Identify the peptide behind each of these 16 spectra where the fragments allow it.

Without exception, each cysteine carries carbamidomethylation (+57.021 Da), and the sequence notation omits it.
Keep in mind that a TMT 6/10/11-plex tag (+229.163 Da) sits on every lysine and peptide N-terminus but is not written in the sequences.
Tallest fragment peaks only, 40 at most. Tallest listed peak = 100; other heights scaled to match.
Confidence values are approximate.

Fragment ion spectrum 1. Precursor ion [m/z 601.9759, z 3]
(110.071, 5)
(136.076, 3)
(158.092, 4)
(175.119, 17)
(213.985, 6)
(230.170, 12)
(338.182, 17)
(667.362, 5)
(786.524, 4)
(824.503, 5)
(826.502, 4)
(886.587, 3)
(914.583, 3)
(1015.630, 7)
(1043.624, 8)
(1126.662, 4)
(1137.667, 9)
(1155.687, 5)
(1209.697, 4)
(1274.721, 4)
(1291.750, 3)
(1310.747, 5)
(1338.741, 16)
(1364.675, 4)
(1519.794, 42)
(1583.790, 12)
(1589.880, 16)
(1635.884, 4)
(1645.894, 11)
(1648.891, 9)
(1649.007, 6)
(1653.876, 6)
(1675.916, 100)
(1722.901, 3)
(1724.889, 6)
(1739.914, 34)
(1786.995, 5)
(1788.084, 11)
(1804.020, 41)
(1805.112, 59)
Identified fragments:
175.119	y1 +R
338.182	y2 +Y
786.524	b3 +QAK
914.583	b4 +Q
1043.624	b5 +E
158.092	y1-NH3
1126.662	b6-CH4SO
886.587	a4
1015.630	a5
136.076	Imm-Y
230.170	whole tag
First choice: QAKQEM(ox)M(ox)EYR (confidence 0.90)
Formula: C70[13C]8H128N18[15N]2O24S2; Protein's organism: Homo sapiens; Observed mass: 1802.906 Da; Order taken from the database: Q1-K3, M6-E8

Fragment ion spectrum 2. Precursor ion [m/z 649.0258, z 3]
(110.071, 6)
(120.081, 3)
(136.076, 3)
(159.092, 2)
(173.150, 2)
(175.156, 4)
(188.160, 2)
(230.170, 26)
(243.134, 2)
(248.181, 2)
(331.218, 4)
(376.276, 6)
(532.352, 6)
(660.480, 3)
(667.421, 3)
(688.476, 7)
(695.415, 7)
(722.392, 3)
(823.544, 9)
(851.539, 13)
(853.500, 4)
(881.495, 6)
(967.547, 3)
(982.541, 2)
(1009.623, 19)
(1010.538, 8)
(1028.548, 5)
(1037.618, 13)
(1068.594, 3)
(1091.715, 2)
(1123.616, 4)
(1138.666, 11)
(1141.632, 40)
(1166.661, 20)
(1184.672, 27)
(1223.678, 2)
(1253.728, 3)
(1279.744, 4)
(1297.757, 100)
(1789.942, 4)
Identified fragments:
376.276	y1 +K
1223.678	y8
331.218	b1 +T
722.392	b4 +YLD
120.081	Imm-F
136.076	Imm-Y
230.170	whole tag
First choice: TYLDMNRFDLAK (confidence 0.90)
Formula: C82[13C]8H143N19[15N]2O24S; Protein's organism: Homo sapiens; Observed mass: 1944.056 Da; Order taken from the database: Y2-D4, M5-A11

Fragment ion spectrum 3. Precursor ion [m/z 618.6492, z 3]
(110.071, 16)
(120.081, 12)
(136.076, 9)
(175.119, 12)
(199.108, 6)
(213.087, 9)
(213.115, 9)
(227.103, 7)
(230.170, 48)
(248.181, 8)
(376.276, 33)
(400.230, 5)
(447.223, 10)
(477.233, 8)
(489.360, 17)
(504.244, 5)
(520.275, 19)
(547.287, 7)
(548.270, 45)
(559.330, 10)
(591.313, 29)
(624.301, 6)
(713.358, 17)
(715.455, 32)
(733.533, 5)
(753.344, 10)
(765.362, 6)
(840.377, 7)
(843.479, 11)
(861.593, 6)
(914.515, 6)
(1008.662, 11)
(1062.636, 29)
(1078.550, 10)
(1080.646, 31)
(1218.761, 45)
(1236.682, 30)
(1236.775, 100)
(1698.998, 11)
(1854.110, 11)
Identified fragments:
376.276	y1 +K
489.360	y2 +L
715.455	y4 +PE
477.233	b2 +SC
624.301	b3 +F
753.344	b4 +E
840.377	b5 +S
120.081	Imm-F
230.170	whole tag
First choice: SCFESSPDPELK (confidence 0.99)
Formula: C75[13C]8H130N16[15N]2O27S; Protein's organism: Homo sapiens; Observed mass: 1852.926 Da; Order taken from the database: S1-C2, S6-D8, P9-E10

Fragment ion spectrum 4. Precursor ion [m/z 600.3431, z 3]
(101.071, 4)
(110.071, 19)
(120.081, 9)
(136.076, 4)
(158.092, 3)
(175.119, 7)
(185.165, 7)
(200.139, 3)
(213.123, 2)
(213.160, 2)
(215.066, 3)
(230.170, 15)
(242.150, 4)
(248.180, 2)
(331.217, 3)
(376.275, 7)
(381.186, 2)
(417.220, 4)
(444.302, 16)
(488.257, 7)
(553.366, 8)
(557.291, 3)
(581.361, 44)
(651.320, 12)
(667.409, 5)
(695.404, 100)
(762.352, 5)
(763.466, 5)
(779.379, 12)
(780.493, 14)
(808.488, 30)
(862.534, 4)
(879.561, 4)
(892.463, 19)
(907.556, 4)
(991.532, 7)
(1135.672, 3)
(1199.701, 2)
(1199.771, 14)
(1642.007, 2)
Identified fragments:
175.119	y1 +R
417.220	y4 +GQG
488.257	y5 +A
651.320	y6 +Y
779.379	y7 +Q
892.463	y8 +I
991.532	y9 +V
331.217	b1 +T
444.302	b2 +L
581.361	b3 +H
695.404	b4 +N
808.488	b5 +L
907.556	b6 +V
158.092	y1-NH3
762.352	y7-NH3
553.366	a3
667.409	a4
780.493	a5
879.561	a6
185.165	int(LV-CO)
213.160	int(LV)
242.150	int(IQ)
101.071	Imm-Q
110.071	Imm-H
136.076	Imm-Y
230.170	whole tag
First choice: TLHNLVIQYAGQGR (confidence 0.99)
Formula: C77[13C]4H132N23[15N]O22; Protein's organism: Homo sapiens; Observed mass: 1798.007 Da; Order taken from the database: G11-G13

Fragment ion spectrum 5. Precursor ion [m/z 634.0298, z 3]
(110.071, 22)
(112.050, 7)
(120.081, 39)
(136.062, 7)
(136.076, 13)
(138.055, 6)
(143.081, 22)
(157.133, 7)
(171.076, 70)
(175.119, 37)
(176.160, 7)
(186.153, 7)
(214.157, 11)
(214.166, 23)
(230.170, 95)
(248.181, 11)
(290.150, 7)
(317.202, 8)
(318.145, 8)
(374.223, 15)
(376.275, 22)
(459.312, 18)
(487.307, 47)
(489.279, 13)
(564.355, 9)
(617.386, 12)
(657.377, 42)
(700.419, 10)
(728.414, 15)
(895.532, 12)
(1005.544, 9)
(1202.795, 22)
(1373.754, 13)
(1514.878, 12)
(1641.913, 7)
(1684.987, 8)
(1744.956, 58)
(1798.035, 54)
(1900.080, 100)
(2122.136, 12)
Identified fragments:
175.119	y1 +R
895.532	y9
1005.544	b4
1373.754	b8
1900.080	precursor
230.170	whole tag
First choice: EEKCPLGTAPALR (confidence 0.90)
Formula: C77[13C]8H144N20[15N]2O24S; Protein's organism: Homo sapiens; Observed mass: 1899.068 Da; Order taken from the database: E1-C4, P5-T8, A9-L12

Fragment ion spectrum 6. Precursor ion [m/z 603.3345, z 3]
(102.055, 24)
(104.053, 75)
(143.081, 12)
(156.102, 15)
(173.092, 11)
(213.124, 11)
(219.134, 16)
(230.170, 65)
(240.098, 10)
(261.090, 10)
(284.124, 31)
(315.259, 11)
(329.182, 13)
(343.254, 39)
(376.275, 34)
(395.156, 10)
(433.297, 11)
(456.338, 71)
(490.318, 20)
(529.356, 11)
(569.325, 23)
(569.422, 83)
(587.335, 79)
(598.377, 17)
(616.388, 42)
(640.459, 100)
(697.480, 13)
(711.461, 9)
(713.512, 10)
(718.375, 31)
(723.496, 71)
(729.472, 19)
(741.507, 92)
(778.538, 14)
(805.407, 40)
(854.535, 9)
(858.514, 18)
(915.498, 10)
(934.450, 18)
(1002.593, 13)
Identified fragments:
376.275	y1 +K
915.498	b6
102.055	Imm-E
104.053	Imm-M
230.170	whole tag
First choice: SELLNELMDSAK (confidence 0.60)
Observed mass: 1806.982 Da

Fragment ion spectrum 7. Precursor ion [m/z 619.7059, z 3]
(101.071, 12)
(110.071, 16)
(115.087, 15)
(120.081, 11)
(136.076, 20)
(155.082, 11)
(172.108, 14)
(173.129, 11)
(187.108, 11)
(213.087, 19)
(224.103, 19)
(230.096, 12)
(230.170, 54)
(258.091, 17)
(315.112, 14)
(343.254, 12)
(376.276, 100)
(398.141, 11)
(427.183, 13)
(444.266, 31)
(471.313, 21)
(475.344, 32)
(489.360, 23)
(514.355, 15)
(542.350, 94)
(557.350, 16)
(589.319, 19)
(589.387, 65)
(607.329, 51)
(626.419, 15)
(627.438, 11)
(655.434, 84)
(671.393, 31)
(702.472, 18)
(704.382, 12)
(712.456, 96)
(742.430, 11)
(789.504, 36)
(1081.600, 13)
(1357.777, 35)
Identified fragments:
376.276	y1 +K
475.344	y2 +V
589.387	y3 +N
702.472	y4 +L
789.504	y5 +S
343.254	b1 +I
471.313	b3 +AG
542.350	b4 +A
655.434	b5 +I
712.456	b6 +G
514.355	a4
627.438	a5
155.082	int(GP)
187.108	int(VS)
230.096	int(PC-CO)
258.091	int(PC)
315.112	int(GPC)
230.170	whole tag
First choice: IAGAIGPCVSLNVK (confidence 0.99)
Formula: C77[13C]8H147N19[15N]2O22S; Protein's organism: Homo sapiens; Observed mass: 1856.096 Da; Order taken from the database: A2-G3, P7-V9

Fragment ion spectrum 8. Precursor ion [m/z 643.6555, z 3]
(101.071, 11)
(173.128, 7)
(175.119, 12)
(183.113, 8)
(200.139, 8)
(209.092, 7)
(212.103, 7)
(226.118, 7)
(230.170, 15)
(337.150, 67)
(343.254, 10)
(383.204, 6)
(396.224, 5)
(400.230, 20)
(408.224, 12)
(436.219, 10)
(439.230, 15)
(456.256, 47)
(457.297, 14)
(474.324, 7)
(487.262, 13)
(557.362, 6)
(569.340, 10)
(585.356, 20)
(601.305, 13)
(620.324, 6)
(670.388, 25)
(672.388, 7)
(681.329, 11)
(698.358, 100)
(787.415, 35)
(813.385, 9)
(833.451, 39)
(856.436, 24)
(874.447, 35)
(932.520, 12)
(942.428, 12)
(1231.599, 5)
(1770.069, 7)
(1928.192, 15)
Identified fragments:
175.119	y1 +R
400.230	y4 +PAG
487.262	y5 +S
601.305	y6 +N
698.358	y7 +P
813.385	y8 +D
942.428	y9 +E
343.254	b1 +L
457.297	b2 +N
585.356	b3 +Q
672.388	b4 +S
787.415	b5 +D
874.447	b6 +S
1231.599	b9 +IED
383.204	y4-NH3
681.329	y7-NH3
856.436	b6-H2O
557.362	a3
212.103	int(PN)
226.118	int(PAG)
101.071	Imm-Q
230.170	whole tag
First choice: LNQSDSIEDPNSPAGR (confidence 0.99)
Formula: C76[13C]4H130N23[15N]O31; Protein's organism: Homo sapiens; Observed mass: 1927.945 Da; Order taken from the database: P13-G15

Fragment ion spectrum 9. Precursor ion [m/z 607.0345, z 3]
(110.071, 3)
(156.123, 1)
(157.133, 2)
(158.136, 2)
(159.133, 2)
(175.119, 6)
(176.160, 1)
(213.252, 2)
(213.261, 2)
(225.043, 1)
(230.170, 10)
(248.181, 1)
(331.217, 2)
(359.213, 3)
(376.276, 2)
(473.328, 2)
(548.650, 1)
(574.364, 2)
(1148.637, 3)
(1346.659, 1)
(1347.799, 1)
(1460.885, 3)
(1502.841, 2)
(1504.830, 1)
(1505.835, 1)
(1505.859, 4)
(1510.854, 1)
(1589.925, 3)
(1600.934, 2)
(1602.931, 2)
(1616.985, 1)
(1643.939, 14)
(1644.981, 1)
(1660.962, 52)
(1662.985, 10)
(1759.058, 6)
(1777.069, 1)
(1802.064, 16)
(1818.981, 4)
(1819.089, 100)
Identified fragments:
175.119	y1 +R
331.217	y3(2+) +KE
574.364	y5(2+) +KE
1347.799	y7 +AE
1460.885	y8 +I
359.213	b1 +E
1644.981	b8
1616.985	a8
1819.089	precursor
230.170	whole tag
First choice: EIAEKEKER (confidence 0.90)
Formula: C71[13C]12H142N17[15N]3O24; Protein's organism: Homo sapiens; Observed mass: 1818.082 Da; Order taken from the database: A3-E4, K5-E6, K7-E8

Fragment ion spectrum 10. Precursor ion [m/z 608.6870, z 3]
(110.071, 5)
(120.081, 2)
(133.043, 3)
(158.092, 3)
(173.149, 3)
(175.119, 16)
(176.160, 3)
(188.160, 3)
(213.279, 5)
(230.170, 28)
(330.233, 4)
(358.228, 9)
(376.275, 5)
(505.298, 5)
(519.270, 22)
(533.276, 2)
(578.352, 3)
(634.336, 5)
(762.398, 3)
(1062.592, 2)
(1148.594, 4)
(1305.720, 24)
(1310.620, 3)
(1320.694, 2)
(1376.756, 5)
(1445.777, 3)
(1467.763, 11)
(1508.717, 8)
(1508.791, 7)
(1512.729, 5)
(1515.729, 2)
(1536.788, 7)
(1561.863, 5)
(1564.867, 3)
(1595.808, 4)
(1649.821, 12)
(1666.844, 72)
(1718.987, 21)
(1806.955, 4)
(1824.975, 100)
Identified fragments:
376.275	y1 +K
578.352	y3 +AM
533.276	b3 +STD
230.170	whole tag
First choice: STDENKIAMK (confidence 0.90)
Formula: C70[13C]12H141N16[15N]3O24S; Protein's organism: Homo sapiens; Observed mass: 1823.039 Da; Order taken from the database: S1-D3, E4-I7, A8-M9

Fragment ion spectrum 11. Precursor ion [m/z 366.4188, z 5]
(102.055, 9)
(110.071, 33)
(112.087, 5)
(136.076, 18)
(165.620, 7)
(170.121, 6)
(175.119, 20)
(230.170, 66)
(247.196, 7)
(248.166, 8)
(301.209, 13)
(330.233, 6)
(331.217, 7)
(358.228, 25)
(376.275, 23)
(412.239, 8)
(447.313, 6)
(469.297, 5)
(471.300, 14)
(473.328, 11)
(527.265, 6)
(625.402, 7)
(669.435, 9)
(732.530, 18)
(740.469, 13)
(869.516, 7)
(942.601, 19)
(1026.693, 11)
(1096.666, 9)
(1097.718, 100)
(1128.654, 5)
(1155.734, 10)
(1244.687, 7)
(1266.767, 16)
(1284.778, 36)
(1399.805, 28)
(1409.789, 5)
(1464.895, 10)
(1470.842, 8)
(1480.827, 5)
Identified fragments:
175.119	y1 +R
669.435	y3 +HK
1026.693	y4 +K
1155.734	y5 +E
1284.778	y6 +E
1399.805	y7 +D
1470.842	y8 +A
358.228	b1 +Q
1266.767	y6-H2O
412.239	b2-NH3
527.265	b3-NH3
330.233	a1
102.055	Imm-E
110.071	Imm-H
112.087	Imm-R-NH3
230.170	whole tag
First choice: QADEEKHKR (confidence 0.99)
Formula: C70[13C]12H137N20[15N]3O23; Protein's organism: Homo sapiens; Observed mass: 1827.058 Da; Order taken from the database: H7-K8

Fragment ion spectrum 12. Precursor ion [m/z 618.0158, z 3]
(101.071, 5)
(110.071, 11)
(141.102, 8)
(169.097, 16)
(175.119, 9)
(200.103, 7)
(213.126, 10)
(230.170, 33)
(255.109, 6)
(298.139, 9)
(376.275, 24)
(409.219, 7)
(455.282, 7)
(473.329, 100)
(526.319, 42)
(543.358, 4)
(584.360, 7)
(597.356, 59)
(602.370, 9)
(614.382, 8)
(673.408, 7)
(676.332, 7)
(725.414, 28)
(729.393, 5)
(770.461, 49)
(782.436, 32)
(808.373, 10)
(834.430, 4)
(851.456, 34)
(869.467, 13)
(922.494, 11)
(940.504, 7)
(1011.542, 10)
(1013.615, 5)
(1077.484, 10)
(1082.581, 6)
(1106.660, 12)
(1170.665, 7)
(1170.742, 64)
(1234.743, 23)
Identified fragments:
376.275	y1 +K
473.329	y2 +P
602.370	y3 +E
673.408	y4 +A
770.461	y5 +P
455.282	b3 +GPA
526.319	b4 +A
597.356	b5 +A
725.414	b6 +Q
782.436	b7 +G
869.467	b8 +S
940.504	b9 +A
1011.542	b10 +A
1082.581	b11 +A
584.360	y3-H2O
851.456	b8-H2O
922.494	b9-H2O
141.102	int(PA-CO)
169.097	int(PA)
200.103	int(AQ)
298.139	int(PAE)
101.071	Imm-Q
230.170	whole tag
First choice: GPAAAQGSAAAPAEPK (confidence 0.99)
Formula: C75[13C]8H136N20[15N]2O25; Protein's organism: Homo sapiens; Observed mass: 1851.026 Da; Order taken from the database: G1-A3

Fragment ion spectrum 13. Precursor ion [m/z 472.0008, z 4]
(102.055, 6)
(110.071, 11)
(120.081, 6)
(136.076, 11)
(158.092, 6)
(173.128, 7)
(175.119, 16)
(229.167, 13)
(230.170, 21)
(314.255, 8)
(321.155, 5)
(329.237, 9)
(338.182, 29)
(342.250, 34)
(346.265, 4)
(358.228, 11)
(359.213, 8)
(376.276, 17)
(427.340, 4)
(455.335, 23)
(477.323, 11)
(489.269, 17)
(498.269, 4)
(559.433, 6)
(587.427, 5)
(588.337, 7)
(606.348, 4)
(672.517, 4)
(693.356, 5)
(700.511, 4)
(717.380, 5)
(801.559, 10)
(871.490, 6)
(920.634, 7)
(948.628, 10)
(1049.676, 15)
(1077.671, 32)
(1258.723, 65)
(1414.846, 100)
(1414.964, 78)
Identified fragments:
376.276	y1 +K
477.323	y2 +T
329.237	b1 +V
489.269	b2 +C
588.337	b3 +V
717.380	b4 +E
606.348	y3-H2O
102.055	Imm-E
230.170	whole tag
First choice: VCVETVESGAM(ox)TK (confidence 0.90)
Formula: C73[13C]8H139N17[15N]2O27S2; Protein's organism: Homo sapiens; Observed mass: 1883.974 Da; Order taken from the database: T5-M11

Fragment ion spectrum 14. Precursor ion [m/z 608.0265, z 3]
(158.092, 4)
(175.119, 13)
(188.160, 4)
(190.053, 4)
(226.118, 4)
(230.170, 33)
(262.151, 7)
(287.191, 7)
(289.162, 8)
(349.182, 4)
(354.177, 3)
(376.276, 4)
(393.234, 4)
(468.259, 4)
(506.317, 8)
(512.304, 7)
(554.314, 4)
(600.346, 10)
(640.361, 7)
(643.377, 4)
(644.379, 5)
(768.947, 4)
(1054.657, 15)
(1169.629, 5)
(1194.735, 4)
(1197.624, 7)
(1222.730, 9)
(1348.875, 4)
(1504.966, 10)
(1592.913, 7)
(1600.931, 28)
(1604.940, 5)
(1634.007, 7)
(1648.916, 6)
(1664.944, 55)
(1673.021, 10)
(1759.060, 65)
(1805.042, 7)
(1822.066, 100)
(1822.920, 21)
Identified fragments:
175.119	y1 +R
600.346	y6
1054.657	y8 +PK
287.191	b1 +G
512.304	b4 +PGA
640.361	b5 +Q
1222.730	b8 +QPK
158.092	y1-NH3
1194.735	a8
1822.066	precursor
230.170	whole tag
First choice: GPGAQQPKPASLGR (confidence 0.90)
Formula: C74[13C]8H138N22[15N]2O22; Protein's organism: Homo sapiens; Observed mass: 1821.058 Da; Order taken from the database: P2-A4, P7-K8, P9-G13

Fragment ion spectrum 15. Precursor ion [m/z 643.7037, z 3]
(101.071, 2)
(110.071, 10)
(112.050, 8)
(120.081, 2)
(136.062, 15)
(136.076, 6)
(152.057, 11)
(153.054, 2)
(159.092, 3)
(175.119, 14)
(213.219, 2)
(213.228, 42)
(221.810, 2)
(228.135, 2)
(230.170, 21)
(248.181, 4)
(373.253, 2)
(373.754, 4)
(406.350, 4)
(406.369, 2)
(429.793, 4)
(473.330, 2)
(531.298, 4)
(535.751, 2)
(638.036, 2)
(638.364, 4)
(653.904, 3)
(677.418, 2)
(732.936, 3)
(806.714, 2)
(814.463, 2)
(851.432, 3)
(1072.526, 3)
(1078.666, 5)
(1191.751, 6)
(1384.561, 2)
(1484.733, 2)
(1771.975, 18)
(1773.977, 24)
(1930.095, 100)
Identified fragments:
175.119	y1 +R
851.432	y7
373.253	b3(2+) +SKA
429.793	b4(2+) +I
1078.666	b6 +GY
1191.751	b7 +L
638.036	precursor-NH3(3+)
101.071	Imm-Q
136.076	Imm-Y
230.170	whole tag
638.364	precursor-NH3(3+) iso1
First choice: SKAIGYLNTGYQR (confidence 0.90)
Formula: C81[13C]8H143N21[15N]2O24; Protein's organism: Homo sapiens; Observed mass: 1928.089 Da; Order taken from the database: S1-A3, G5-Y6, N8-Q12

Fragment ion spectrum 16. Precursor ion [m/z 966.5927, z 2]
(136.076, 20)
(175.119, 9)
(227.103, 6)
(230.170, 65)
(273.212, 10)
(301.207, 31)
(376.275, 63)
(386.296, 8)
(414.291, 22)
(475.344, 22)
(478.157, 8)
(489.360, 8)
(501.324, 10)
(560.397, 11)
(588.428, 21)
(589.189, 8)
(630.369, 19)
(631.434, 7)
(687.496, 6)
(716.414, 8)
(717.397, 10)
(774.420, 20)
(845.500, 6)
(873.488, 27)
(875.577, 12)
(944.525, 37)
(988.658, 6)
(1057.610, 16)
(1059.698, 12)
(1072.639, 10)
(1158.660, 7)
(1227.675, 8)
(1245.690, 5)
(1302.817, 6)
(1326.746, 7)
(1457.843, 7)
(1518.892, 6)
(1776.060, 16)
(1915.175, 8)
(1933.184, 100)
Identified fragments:
376.275	y1 +K
475.344	y2 +V
588.428	y3 +L
687.496	y4 +V
875.577	y6 +TS
988.658	y7 +L
1059.698	y8 +A
1302.817	y11 +SGV
1518.892	y13 +SE
301.207	b1 +A
414.291	b2 +I
501.324	b3 +S
630.369	b4 +E
717.397	b5 +S
774.420	b6 +G
873.488	b7 +V
944.525	b8 +A
1057.610	b9 +L
1158.660	b10 +T
1245.690	b11 +S
1457.843	b13 +VL
1227.675	b11-H2O
1326.746	b12-H2O
273.212	a1
386.296	a2
230.170	whole tag
First choice: AISESGVALTSVLVK (confidence 0.99)
Formula: C81[13C]8H156N18[15N]2O26; Observed mass: 1931.171 Da; Order taken from the database: none

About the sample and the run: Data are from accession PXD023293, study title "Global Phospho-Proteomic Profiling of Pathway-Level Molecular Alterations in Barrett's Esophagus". The sample comes from Homo sapiens. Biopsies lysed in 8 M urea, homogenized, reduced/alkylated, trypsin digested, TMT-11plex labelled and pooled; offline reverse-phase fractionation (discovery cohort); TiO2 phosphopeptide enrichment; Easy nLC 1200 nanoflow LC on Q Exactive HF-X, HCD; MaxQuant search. The digestion used trypsin. MS instrument: Q Exactive HF-X. Where isotope peaks gave a fragment's charge, it was converted to its singly charged m/z.